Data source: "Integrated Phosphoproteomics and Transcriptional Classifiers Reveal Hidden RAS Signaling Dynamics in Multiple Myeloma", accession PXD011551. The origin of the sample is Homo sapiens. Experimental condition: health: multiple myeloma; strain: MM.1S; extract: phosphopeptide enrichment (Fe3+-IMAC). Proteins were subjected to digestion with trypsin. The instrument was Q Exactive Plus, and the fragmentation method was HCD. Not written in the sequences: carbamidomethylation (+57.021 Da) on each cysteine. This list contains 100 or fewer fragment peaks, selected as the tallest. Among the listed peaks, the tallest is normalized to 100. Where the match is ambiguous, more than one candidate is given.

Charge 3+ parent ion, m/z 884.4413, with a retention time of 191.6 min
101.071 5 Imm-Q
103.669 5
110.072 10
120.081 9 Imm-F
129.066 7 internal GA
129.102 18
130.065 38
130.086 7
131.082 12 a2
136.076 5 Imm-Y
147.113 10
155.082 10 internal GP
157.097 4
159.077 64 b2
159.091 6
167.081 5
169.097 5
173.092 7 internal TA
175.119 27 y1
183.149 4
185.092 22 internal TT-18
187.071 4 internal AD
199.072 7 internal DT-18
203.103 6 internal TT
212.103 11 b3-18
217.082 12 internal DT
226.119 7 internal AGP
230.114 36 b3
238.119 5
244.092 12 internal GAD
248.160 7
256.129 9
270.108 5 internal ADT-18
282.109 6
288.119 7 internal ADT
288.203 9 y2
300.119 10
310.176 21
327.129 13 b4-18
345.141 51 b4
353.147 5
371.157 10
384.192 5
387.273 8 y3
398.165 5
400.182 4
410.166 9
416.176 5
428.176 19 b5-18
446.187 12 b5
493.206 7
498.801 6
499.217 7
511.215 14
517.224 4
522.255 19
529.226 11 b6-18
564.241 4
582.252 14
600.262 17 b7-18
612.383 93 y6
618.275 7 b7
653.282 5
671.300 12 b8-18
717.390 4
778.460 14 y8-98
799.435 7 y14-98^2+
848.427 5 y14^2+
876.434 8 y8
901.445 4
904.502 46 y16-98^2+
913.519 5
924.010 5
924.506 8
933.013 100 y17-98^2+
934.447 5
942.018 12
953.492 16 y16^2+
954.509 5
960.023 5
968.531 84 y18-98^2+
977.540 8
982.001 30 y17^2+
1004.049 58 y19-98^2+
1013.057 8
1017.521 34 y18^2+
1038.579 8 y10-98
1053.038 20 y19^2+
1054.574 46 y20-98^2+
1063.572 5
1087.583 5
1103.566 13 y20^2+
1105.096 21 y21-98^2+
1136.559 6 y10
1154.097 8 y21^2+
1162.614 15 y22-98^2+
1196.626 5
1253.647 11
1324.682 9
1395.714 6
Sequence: TGADTTAAGPLFQQRPYPS[+79.9663]PGAVLR 0.99
PTMs: phosphorylation on S19
Formula: C114H180N33O38P
Monoisotopic mass: 2650.2905 Da
Share of listed intensity explained: 73%
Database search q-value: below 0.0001
From protein: Polyglutamine-binding protein 1 (PQBP1, O60828)
Species: Homo sapiens
Measured neutral mass: 2650.302 Da